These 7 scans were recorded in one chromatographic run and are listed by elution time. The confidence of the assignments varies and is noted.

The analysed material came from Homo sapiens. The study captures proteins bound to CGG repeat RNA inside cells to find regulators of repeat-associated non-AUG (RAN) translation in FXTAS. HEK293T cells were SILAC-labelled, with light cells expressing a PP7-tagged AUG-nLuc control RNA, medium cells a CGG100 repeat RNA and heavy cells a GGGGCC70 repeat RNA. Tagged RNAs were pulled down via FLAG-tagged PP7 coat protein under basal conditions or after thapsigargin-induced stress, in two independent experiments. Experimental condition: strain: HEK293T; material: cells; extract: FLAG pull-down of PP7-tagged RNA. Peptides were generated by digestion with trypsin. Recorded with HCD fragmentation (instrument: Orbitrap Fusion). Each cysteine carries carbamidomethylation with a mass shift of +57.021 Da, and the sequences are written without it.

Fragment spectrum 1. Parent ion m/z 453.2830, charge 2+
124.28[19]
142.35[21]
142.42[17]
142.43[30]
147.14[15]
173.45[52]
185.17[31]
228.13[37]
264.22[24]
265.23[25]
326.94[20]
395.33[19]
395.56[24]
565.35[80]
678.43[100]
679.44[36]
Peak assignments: 228.13 = b3, 264.22 = y2, 565.35 = y5, 678.43 = y6
Proposed sequence: GAVIATELK[Label:2H(4)]
Match confidence: 70%

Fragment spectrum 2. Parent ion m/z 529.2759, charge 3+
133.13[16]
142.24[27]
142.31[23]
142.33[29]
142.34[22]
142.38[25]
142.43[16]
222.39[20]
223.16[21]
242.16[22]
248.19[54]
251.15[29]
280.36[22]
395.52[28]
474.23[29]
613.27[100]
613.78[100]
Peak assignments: 133.13 = y1-H2O, 223.16 = a2, 248.19 = y2, 251.15 = b2, 474.23 = b8(2+), 613.27 = b10(2+)
Proposed sequence: HLDTLTEHYDIPK[Label:2H(4)]
Match confidence: 80%

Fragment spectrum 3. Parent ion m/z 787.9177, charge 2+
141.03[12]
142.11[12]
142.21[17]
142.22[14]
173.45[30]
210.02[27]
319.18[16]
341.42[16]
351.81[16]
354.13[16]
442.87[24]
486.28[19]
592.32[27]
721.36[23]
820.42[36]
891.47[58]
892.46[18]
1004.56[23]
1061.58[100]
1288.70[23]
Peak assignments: 592.32 = y6, 721.36 = y7, 820.42 = y8, 891.47 = y9, 1004.56 = y10, 1061.58 = y11, 1288.70 = y14
Proposed sequence: GAGTGGLGLAVEGPSEAK[Label:2H(4)]
Match confidence: 90%
Backbone bonds with an ion: 7 of 17
Order taken from the database: G1-T4, G5-L7, G13-K18

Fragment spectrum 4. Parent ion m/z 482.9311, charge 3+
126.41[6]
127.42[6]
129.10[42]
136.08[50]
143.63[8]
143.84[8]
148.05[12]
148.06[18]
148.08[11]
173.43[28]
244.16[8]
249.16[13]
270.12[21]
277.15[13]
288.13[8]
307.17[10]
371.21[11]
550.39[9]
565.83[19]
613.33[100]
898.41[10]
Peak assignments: -
Proposed sequence: unassigned

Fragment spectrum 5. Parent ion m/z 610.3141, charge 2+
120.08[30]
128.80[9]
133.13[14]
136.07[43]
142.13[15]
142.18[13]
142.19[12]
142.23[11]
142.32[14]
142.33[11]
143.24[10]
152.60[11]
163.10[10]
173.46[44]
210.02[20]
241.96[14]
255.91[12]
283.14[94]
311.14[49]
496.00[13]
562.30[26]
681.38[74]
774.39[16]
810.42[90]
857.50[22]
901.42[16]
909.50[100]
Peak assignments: 120.08 = immonium F, 136.07 = immonium Y, 283.14 = a2, 311.14 = b2, 681.38 = y7, 810.42 = y8, 909.50 = y9
Proposed sequence: YFVEAGAMAVR[Label:13C(6)]
Match confidence: 65%

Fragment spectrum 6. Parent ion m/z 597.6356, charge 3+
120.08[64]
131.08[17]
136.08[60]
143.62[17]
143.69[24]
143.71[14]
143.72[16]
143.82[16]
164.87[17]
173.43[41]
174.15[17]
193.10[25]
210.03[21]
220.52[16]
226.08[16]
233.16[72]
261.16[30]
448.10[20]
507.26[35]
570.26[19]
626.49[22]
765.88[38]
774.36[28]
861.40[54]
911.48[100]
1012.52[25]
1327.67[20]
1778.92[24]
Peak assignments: 120.08 = immonium F, 136.08 = immonium Y, 233.16 = a2, 261.16 = b2, 507.26 = y3, 765.88 = y12(2+), 911.48 = y7, 1012.52 = y8
Proposed sequence: FLFENQTPAHVYYR[Label:13C(6)]
Match confidence: 85%
Backbone bonds with an ion: 4 of 13
Order taken from the database: F1-L2, F3-Q6, P8-V11, Y12-R14

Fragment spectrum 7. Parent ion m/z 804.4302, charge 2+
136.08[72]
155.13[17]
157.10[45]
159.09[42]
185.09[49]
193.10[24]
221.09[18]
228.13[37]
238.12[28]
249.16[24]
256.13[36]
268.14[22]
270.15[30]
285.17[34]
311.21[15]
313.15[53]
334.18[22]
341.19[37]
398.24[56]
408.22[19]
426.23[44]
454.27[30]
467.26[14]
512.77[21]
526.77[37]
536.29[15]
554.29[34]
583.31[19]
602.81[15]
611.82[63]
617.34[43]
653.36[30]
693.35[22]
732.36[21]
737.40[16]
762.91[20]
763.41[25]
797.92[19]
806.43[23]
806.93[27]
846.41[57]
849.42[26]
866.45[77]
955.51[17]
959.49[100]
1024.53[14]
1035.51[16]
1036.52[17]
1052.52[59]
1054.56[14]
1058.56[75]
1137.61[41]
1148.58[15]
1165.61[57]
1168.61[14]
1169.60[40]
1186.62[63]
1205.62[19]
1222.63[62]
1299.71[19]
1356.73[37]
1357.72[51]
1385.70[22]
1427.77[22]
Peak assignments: 136.08 = immonium Y, 157.10 = a2, 185.09 = b2, 228.13 = a3, 238.12 = b3-H2O, 256.13 = b3, 313.15 = b4, 398.24 = a5, 408.22 = b5-H2O, 426.23 = b5, 467.26 = internal-PAGLQ, 536.29 = b6-H2O, 554.29 = b6, 583.31 = y10-NH3(2+), 653.36 = b7, 1054.56 = y9, 1165.61 = y10-NH3
Proposed sequence: SPAGLQVLNDYLADK[Label:2H(4)]
Match confidence: 80%